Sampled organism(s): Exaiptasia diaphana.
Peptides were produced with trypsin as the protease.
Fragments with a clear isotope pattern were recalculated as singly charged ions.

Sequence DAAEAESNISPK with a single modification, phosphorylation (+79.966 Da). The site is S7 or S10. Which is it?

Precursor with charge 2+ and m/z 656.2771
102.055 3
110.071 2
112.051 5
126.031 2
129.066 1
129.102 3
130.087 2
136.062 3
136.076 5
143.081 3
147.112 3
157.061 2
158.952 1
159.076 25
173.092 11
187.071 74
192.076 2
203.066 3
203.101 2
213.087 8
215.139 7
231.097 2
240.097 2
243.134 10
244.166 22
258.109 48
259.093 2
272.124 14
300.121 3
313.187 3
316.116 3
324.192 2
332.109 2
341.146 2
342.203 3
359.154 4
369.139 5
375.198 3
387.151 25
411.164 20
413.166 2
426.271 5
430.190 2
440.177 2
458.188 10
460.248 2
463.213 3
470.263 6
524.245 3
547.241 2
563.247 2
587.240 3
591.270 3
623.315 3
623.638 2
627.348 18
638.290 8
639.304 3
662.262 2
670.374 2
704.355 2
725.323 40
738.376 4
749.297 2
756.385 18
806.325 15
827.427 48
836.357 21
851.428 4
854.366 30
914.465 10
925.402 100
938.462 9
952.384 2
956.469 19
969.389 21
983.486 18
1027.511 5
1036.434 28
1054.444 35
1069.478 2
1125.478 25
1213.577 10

There is a fit between y3 at 411.164, y4 at 524.245 and y5 at 638.290 and S10, and none between y3 at 411.164, y4 at 524.245 and y5 at 638.290 and S7. The site of modification is S10; the peptide is DAAEAESNIS[+79.9663]PK.

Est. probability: 0.99
Peak annotations: {"102.055": "immonium E", "129.102": "y1-18", "130.087": "y1-17", "143.081": "internal-AA", "147.112": "y1", "159.076": "a2", "187.071": "b2", "240.097": "b3-18", "244.166": "y2", "258.109": "b3", "272.124": "internal-AAE", "313.187": "y3-98", "359.154": "a4", "369.139": "b4-18", "387.151": "b4", "411.164": "y3", "426.271": "y4-98", "430.190": "a5", "440.177": "b5-18", "458.188": "b5", "524.245": "y4", "563.247": "y10(2+)", "627.348": "y6-98", "638.290": "y5", "725.323": "y6", "756.385": "y7-98", "827.427": "y8-98", "836.357": "y7-18", "854.366": "y7", "925.402": "y8", "956.469": "y9-98", "1027.511": "y10-98", "1036.434": "y9-18", "1054.444": "y9", "1125.478": "y10"}